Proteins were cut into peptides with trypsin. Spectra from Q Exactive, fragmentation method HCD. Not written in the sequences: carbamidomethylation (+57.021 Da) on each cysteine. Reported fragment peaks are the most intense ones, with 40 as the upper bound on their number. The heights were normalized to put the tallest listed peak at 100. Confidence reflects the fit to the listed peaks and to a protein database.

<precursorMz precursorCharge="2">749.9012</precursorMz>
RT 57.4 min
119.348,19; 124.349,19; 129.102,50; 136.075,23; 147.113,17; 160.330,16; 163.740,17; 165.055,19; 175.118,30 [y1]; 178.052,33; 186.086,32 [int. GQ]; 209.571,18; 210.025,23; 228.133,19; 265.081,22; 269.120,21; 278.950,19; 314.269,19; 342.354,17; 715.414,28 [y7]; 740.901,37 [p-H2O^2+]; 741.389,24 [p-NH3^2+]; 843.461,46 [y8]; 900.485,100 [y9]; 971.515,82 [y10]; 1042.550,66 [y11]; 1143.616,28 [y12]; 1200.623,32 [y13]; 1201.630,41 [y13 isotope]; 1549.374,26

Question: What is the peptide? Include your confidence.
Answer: {"IGQGTAAGQAVEGIAR": "secure"}

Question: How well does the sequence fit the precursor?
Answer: The error is -1.4 ppm relative to the theoretical m/z of 749.9023.

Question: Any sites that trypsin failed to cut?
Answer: Zero missed sites.

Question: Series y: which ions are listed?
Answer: y1, y7, y8, y9, y10, y11, y12 and y13.